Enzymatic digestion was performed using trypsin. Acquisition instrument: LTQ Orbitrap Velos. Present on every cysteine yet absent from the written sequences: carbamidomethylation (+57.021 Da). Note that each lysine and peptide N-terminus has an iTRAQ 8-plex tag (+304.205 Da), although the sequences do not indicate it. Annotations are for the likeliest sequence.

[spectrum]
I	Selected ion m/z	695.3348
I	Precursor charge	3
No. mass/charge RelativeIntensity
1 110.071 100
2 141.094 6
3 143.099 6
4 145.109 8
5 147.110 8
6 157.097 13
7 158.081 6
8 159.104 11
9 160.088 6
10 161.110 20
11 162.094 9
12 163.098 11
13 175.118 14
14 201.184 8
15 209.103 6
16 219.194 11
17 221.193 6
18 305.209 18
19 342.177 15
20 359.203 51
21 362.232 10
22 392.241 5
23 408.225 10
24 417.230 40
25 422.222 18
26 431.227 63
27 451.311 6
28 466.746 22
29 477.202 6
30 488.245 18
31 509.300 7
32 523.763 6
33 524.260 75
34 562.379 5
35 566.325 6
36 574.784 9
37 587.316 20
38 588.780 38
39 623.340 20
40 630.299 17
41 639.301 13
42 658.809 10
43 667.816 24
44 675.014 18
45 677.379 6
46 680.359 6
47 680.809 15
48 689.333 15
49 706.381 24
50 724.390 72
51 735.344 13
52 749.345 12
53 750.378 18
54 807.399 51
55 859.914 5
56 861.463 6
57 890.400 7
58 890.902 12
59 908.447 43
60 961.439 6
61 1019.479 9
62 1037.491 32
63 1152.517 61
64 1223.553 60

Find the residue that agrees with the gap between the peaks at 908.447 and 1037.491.
The interval measures 129.044 and matches glutamate (E), residue mass 129.043.

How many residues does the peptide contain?
It contains 17 residues.

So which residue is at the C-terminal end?
Residue: arginine (R).

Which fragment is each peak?
Imm-H 110.071; y1 175.118; internal HA 209.103; y3-NH3 342.177; y3 359.203; b1 362.232; b6-H2O++ 422.222; b6++ 431.227; b7++ 466.746; y4 488.245; b2 509.300; b8++ 524.260; b3 566.325; y5 587.316; b9++ 588.780; b4 623.340; b10-H2O++ 630.299; b10++ 639.301; b11-H2O++ 658.809; b11++ 667.816; y12++ 680.809; p-H2O+++ 689.333; b5-H2O 706.381; b5 724.390; b12++ 749.345; y6 750.378; y7 807.399; b6 861.463; y8 908.447; y9-H2O 1019.479; y9 1037.491; y10 1152.517; y11 1223.553

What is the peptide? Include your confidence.
GFGGTHADETGYVEPSR
Estimated confidence: high
Other possibilities: none found

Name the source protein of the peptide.
AB hydrolase-1 domain-containing protein (PTTT1_LOCUS54450, A0A8J9X9G7), residues 175 to 191.

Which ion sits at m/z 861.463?
The annotation at m/z 861.463 is b6, which stands for the first 6 residues (GFGGTH), charge 1+.

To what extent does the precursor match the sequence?
The theoretical value, m/z 695.3377, yields a relative error of -4.2 ppm.